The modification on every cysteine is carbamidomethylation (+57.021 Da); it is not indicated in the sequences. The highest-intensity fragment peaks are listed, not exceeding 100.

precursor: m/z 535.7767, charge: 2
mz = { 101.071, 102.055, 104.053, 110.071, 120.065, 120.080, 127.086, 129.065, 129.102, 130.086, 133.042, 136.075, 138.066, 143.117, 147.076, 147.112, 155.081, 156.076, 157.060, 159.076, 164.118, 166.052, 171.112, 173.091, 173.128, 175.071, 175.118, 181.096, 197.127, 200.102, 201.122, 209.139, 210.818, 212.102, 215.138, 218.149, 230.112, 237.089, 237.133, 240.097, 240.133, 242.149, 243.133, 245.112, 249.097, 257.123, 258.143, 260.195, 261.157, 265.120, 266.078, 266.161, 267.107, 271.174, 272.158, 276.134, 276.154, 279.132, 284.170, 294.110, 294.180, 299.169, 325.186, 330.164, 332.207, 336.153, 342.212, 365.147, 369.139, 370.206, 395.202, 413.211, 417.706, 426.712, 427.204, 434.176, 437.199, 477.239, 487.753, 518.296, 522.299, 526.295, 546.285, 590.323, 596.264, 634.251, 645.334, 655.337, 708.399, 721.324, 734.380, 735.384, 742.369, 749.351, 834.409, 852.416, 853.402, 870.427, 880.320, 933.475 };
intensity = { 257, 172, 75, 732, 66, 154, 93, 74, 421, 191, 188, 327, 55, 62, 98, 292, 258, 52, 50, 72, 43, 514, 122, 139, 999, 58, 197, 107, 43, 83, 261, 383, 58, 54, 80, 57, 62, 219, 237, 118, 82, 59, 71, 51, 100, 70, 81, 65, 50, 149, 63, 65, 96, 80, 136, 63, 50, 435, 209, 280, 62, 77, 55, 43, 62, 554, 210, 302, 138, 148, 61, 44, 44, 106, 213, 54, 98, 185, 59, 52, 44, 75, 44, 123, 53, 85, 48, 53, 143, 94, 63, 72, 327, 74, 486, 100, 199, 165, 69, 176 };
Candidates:
* SLQSELEHK (high, 99%)
Modifications: none
Monoisotopic mass: 1069.5404 Da
Error: -1.4 ppm
Matched intensity: 34%
Bonds covered: 7 of 8
Peak labels: y1 147.112; y2 284.170; y3 413.211; y4 526.295; y5 655.337; y6 742.369; y7 870.427; b2 201.122; y1-H2O 129.102; y1-NH3 130.086; y2-H2O 266.161; y3-H2O 395.202; y7-H2O 852.416; y7-NH3 853.402; y7-H2O^2+ 426.712; y7-NH3^2+ 427.204; a2 173.128; int. SEL 330.164; imm Q 101.071; imm E 102.055; imm H 110.071

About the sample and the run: The biological source of the sample is Actinia fragacea. Conditions of this sample: extract: SDT buffer protein extract, trypsin digest. The proteins were cleaved with trypsin. Run on Q Exactive HF, fragmented with HCD.